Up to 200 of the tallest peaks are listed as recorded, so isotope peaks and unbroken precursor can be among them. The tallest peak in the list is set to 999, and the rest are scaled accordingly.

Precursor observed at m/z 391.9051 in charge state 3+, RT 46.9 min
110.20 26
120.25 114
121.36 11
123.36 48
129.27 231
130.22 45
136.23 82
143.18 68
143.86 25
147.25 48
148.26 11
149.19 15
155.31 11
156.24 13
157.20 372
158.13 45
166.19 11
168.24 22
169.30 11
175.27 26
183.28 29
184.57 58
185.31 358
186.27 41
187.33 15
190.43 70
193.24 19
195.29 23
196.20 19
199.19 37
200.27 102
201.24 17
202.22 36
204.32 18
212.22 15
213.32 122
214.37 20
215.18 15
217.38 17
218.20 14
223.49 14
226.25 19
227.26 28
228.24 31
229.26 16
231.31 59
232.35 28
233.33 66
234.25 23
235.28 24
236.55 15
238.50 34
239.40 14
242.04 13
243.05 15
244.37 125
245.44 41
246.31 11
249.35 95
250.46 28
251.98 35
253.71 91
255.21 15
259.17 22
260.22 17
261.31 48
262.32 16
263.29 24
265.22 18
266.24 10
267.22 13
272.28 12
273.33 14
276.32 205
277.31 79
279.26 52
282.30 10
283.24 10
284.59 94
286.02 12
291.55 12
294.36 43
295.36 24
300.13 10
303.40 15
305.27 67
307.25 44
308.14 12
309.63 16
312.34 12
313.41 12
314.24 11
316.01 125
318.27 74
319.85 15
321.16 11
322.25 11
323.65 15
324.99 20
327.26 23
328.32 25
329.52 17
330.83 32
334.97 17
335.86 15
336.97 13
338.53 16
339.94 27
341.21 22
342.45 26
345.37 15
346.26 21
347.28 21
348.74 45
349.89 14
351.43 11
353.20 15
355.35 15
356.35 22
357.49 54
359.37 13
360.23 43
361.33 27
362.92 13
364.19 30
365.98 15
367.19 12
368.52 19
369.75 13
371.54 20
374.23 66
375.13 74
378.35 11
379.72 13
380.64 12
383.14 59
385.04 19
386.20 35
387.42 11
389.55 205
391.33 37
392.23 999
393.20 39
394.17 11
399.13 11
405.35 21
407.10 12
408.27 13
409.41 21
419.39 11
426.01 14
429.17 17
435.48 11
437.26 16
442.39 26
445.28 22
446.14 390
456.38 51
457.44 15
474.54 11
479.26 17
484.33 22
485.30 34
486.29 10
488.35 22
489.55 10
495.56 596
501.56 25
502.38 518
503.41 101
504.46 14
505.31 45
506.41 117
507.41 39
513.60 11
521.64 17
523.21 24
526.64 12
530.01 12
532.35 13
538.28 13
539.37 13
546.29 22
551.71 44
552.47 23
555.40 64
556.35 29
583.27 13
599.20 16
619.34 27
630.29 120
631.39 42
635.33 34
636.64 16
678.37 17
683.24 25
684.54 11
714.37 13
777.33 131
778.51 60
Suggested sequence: ALVLFKPETR
P(correct): 0.99
Matched intensity: 33%
Bonds covered: 8 of 9
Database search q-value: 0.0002
Source protein: Photoreceptor-specific nuclear receptor (Nr2e3, Q9QXZ7)
Position in protein: 310-319
Ion assignments:
m/z 120.25: imm(F)
m/z 157.20: a2 or y1-H2O
m/z 175.27: y1
m/z 185.31: b2
m/z 276.32: y2
m/z 316.01: y5^2
m/z 389.55: y6^2
m/z 405.35: y3
m/z 446.14: y7^2
m/z 495.56: y8^2
m/z 502.38: y4
m/z 503.41: y4 isotope
m/z 630.29: y5
m/z 631.39: y5 isotope

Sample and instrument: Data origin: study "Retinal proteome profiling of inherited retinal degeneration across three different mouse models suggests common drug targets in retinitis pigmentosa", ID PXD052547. The material is from Mus musculus. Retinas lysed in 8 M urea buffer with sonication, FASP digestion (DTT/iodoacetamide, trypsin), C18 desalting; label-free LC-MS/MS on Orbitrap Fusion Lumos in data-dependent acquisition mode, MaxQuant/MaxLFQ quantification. Sample details: material: retina; genotype: RhoP23H/WT heterozygous; health: retinitis pigmentosa model (autosomal dominant). Digestion enzyme: trypsin. The measurements used Orbitrap Fusion Lumos as the mass spectrometer and HCD for fragmentation. Fragments were measured at unit resolution, so match them within 0.5 m/z.